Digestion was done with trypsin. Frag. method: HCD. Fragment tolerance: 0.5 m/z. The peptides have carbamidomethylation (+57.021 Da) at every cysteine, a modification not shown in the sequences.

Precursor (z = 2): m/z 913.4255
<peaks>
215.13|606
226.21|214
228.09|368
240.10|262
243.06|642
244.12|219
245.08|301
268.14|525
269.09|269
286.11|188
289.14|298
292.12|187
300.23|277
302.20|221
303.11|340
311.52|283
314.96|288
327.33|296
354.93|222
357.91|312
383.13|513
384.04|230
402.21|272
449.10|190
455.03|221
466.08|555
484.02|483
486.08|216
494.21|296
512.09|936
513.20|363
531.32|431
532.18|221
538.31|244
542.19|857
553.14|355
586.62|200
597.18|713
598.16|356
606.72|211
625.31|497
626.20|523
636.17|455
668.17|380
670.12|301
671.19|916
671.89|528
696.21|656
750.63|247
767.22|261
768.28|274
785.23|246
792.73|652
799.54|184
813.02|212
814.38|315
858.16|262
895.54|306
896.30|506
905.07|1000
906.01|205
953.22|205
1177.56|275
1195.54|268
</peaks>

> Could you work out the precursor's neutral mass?
It comes to 1824.836 Da, via (m/z − 1.00728) × 2.

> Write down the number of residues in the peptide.
Length: 15 residues.

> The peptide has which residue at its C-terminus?
The residue is arginine (R).

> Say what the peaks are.
| m/z | ion |
|---|---|
| 303.11 | y(2) +QR |
| 466.08 | y(3) +Y |
| 553.14 | y(4) +S |
| 243.06 | b(2) +IE |
| 300.23 | b(3) +G |
| 486.08 | b(5) +AD |
| 286.11 | y(2)-NH3 |
| 449.10 | y(3)-NH3 |
| 597.18 | b(6)-H2O |
| 215.13 | a(2) |
| 598.16 | b(6)-H2O 13C |

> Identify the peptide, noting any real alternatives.
1) IEGADEEIREMSYQR (high, 99%)

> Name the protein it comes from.
DNA polymerase III PolC-type (polC, P13267), residues 819 to 833.

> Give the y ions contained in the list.
y2, y3 and y4.

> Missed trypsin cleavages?
The missed-cleavage count is 1, with no cut after R9.